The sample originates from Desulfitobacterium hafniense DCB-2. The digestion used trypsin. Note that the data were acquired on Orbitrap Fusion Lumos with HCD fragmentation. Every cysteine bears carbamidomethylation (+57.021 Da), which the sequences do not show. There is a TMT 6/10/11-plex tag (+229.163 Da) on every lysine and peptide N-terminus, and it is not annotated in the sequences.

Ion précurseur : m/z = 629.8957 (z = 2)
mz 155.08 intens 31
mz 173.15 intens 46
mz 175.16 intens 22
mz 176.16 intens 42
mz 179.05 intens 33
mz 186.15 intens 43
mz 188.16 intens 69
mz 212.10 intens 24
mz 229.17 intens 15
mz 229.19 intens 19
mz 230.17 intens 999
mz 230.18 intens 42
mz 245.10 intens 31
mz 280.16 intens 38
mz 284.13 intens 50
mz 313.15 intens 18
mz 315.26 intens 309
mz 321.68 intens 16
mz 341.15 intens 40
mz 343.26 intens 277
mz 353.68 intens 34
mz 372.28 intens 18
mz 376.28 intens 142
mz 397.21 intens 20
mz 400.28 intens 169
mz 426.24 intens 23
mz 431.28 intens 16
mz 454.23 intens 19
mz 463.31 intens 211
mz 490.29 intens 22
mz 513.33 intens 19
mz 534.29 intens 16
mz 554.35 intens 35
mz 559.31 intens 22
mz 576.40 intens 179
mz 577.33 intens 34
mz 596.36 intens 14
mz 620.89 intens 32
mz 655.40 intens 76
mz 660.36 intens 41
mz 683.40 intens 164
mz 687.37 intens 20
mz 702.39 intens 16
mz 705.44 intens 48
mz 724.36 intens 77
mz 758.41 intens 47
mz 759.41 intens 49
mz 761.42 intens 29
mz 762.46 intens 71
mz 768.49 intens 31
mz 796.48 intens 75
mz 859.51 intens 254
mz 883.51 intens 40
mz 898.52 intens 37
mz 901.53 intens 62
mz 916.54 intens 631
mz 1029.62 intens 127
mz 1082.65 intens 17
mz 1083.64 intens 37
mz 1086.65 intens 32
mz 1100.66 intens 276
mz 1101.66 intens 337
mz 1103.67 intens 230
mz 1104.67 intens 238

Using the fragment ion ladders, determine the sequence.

The precursor sits at m/z 629.8957 with charge 2+, so the neutral mass is 1257.777 Da.

y ions: C-terminus first, starting mass water plus a proton (19.018):
y1 376.28: +357.26 = K(+229.16)
y2 463.31: +87.03 = S
y3 576.40: +113.09 = L/I
y4 705.44: +129.04 = E
y5 762.46: +57.02 = G
y6 859.51: +97.05 = P
y7 916.54: +57.03 = G
From the last y ion up to MH+: 342.24 = L/I with the terminal +229.16

b ions in order from the N-terminus, measured from a proton (1.007):
b1 343.26: +342.25 = L/I with the terminal +229.16
b2 400.28: +57.02 = G
b4 554.35: +154.07 = a gap that may be G + P (this step gives no order)
b5 683.40: +129.05 = E
b6 796.48: +113.08 = L/I
b7 883.51: +87.03 = S
The gap from the last b ion to the whole peptide (MH+, less water) is 357.26, which corresponds to K(+229.16)

Record: peptide IGPGELSK, matched; mass 1257.770 Da, calculated. Caveat: nothing in these steps tells L from I.

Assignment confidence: very strong
What each peak is: 155.08 (int(GP)), 212.10 (int(GPG)), 230.17 (cleaved tag), 284.13 (int(PGE)), 315.26 (a1), 341.15 (int(GPGE)), 343.26 (b1), 372.28 (a2), 376.28 (y1), 397.21 (int(PGEL)), 400.28 (b2), 463.31 (y2), 554.35 (b4), 576.40 (y3), 620.89 (precursor-H2O++), 655.40 (a5), 683.40 (b5), 705.44 (y4), 762.46 (y5), 768.49 (a6), 796.48 (b6), 859.51 (y6), 883.51 (b7), 898.52 (y7-H2O), 916.54 (y7)